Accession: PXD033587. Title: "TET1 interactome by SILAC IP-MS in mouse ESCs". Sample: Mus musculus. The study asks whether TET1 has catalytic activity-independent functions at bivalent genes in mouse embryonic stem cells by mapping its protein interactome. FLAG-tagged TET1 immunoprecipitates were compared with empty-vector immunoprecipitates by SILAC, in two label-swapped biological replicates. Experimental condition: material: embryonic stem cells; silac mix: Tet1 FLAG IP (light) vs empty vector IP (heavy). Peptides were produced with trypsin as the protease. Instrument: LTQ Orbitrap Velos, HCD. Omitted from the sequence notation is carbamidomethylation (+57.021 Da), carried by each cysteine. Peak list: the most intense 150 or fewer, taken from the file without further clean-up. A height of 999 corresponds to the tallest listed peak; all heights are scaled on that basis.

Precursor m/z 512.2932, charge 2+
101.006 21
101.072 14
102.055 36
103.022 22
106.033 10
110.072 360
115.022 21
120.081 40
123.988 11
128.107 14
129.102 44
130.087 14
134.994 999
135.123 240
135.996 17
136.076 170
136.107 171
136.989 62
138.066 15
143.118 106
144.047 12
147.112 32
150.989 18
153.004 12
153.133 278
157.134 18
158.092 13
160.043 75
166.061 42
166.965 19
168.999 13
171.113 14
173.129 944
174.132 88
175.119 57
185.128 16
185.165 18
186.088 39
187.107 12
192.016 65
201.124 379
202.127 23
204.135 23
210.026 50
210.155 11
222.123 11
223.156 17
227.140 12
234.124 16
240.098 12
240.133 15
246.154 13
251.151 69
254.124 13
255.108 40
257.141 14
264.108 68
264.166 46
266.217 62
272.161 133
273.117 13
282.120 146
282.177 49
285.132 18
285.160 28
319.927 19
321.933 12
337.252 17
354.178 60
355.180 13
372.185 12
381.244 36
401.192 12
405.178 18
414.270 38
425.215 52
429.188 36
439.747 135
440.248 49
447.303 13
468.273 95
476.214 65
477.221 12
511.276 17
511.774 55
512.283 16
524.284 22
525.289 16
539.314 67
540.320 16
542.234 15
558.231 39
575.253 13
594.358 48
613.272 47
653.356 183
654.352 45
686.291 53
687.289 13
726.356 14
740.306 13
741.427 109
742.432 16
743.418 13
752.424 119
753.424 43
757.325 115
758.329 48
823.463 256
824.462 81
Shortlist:
* SLAVNASVEK(+6) | 0.99
Molecular formula: C37[13C]6H76N12O16
Theoretical neutral mass: 1022.5704 Da
Error: +1.5 ppm
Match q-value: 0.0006
Measured neutral mass: 1022.572 Da
Peak labels: 102.055 -> imm. E; 135.123 -> y(1)-H2O; 136.107 -> y(1)-NH3; 153.133 -> y(1); 173.129 -> a(2); 174.132 -> a(2) iso1; 201.124 -> b(2); 202.127 -> b(2) iso1; 264.166 -> y(2)-H2O; 272.161 -> b(3); 282.177 -> y(2); 381.244 -> y(3); 468.273 -> y(4); 539.314 -> y(5); 540.320 -> y(5) iso1; 653.356 -> y(6); 752.424 -> y(7); 753.424 -> y(7) iso1; 823.463 -> y(8); 824.462 -> y(8) iso1